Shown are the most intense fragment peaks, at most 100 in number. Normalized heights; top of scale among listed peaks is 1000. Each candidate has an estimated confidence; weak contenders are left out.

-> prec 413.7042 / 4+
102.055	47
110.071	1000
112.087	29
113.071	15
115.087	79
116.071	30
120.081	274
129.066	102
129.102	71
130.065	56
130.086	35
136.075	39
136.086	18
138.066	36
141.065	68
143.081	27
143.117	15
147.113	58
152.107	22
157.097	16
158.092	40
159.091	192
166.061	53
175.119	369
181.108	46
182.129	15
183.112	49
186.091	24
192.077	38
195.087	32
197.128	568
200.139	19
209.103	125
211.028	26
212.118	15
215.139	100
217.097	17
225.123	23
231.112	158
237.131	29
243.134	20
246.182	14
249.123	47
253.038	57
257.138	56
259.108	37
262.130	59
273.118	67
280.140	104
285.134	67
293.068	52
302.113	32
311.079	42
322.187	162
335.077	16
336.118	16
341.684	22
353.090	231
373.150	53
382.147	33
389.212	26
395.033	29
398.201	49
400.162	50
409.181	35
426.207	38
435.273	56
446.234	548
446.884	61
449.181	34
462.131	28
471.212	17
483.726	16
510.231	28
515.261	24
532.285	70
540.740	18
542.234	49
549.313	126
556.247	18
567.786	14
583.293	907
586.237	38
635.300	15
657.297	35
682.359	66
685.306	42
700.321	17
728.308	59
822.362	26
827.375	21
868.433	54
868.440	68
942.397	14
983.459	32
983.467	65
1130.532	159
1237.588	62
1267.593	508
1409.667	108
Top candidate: ELAAHFDWVHGVDR (near certain)
Modifications: none; Formula: C75H106N22O21; Calculated mass: 1650.7903 Da; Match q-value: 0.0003; Neutral mass: 1650.788 Da
Peak assignments: 102.055 a1; 110.071 H immonium; 112.087 R-NH3 immonium; 115.087 int. AA-CO; 120.081 F immonium; 129.102 int. GV-CO; 143.081 int. AA; 157.097 int. GV; 158.092 y1-NH3; 159.091 W immonium; 175.119 y1; 181.108 int. AH-CO; 195.087 int. HG; 209.103 int. AH; 215.139 a2; 225.123 b2-H2O; 243.134 b2; 257.138 int. HF-CO; 273.118 y2-NH3; 280.140 int. AAH; 285.134 int. HF; 302.113 int. DW; 341.684 y6^2; 389.212 y3; 400.162 int. HFD; 409.181 int. HGVD; 426.207 y7-NH3^2; 446.234 y4; 446.884 y11^3; 449.181 int. FDW; 483.726 y8-NH3^2; 583.293 y5; 586.237 int. HFDW; 682.359 y6; 868.440 y7; 983.467 y8; 1130.532 y9; 1267.593 y10; 1409.667 y12

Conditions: Proteins were digested with trypsin. Measurements were performed with Q Exactive as the instrument. Note that fragments of known charge are reported as if singly charged.